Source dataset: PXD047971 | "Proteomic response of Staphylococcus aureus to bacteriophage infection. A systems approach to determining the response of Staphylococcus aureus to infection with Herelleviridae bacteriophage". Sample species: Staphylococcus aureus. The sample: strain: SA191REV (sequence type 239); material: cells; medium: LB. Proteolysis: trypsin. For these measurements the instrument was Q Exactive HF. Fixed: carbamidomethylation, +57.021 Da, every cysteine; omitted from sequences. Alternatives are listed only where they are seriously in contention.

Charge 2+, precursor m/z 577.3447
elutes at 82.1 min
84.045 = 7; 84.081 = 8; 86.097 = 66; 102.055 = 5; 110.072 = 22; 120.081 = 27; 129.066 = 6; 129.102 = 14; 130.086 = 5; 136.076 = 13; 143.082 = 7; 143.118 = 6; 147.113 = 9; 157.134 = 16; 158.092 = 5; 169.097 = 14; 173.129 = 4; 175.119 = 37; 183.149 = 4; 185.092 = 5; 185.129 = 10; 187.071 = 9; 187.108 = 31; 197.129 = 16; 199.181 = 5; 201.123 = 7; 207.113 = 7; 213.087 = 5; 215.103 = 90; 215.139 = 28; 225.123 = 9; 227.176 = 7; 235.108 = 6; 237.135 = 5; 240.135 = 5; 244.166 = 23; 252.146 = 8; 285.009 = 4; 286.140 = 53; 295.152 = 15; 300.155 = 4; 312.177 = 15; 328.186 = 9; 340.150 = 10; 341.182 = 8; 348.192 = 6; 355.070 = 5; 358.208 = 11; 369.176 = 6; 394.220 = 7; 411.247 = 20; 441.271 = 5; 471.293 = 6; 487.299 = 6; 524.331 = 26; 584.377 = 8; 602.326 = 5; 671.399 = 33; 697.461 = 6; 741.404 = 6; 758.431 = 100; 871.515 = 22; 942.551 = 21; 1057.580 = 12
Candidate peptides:
1) EIDVIIINPK (very high)
Modifications: none; Chemical formula: C53H92N12O16; Monoisotopic mass: 1152.6754 Da; Precursor mass error: -0.5 ppm; Intensity explained: 23%; Backbone bonds with an ion: 6 of 9; Taxon: Staphylococcus aureus; Residues whose order the peaks leave open: E1-V4
Fragment ions: 84.045 is imm(E-H2O); 84.081 is imm(K-NH3); 86.097 is imm(L/I); 102.055 is a1+; 129.102 is y1-H2O+; 130.086 is y1-NH3+; 147.113 is y1+; 215.139 is a2+; 225.123 is b2-H2O+; 244.166 is y2+; 340.150 is b3-H2O+; 341.182 is y3-NH3+; 358.208 is y3+; 471.293 is y4+; 584.377 is y5+; 697.461 is y6+